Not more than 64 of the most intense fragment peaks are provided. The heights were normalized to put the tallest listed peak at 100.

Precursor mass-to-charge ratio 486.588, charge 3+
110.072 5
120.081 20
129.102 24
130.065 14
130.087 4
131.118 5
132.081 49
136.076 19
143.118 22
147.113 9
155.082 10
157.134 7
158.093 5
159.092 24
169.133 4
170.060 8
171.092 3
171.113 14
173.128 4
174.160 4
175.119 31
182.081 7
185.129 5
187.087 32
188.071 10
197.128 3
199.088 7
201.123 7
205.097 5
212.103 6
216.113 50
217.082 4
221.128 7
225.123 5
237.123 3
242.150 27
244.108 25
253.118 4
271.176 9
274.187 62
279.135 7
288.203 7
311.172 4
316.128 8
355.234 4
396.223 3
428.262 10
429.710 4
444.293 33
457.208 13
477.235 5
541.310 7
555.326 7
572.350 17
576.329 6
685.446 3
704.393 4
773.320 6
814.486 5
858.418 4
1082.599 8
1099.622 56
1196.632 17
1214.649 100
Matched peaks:
1214.65  y10
1099.62  y9
216.11  a2
444.29  y4
175.12  y1
242.15  internal-LQ
244.11  b2
159.09  imm W
1196.63  y10-H2O
572.35  y5
271.18  y2-NH3
1082.60  y9-NH3
555.33  y5-NH3
288.20  y2
541.31  y9-H2O++
773.32  b6
158.09  y1-NH3
814.49  y7
Shortlist:
1. GWDERELQGVLR (99%)
Modified residues: none | Chemical formula: C63H100N20O20 | Monoisotopic mass: 1456.7423 Da | Share of listed intensity explained: 48% | Species: Mus musculus | Observed mass: 1456.742 Da

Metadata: Sample from Mus musculus. The proteins underwent trypsin digestion. The mass spectrometer was Q Exactive. Fragment peaks have been charge-reduced to 1+ wherever their charge could be determined.